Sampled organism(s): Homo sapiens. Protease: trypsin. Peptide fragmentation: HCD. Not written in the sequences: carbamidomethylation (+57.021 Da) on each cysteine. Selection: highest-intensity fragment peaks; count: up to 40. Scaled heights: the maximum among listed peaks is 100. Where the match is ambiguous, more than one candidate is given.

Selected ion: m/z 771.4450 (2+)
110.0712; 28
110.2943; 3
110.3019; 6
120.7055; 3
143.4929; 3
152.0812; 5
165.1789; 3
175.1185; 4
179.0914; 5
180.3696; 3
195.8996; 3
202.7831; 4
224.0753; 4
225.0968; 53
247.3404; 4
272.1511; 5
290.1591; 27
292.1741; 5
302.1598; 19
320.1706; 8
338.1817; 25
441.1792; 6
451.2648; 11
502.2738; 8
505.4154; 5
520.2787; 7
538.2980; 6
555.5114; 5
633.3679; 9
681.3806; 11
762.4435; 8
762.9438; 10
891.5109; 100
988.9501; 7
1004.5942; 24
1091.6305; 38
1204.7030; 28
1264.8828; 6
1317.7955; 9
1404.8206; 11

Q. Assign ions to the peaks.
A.
ion	m/z
y8	891.5109
b2	225.0968
y10	1091.6305
H immonium	110.0712
y11	1204.7030
b3	338.1817
y9	1004.5942
b4	451.2648
y6	681.3806
y13	1404.8206
parent-NH3++	762.9438
b6-H2O	633.3679
y12	1317.7955
b3-H2O	320.1706
parent-H2O++	762.4435
b5-H2O	520.2787
b5	538.2980
y1	175.1185

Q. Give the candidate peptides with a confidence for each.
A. HSILSLPIHVQAAR
Confidence: 0.99

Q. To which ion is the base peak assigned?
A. m/z 891.5109 corresponds to y8, i.e. the last 8 residues (PIHVQAAR), charge 1+.

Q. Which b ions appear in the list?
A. b2, b3, b4 and b5.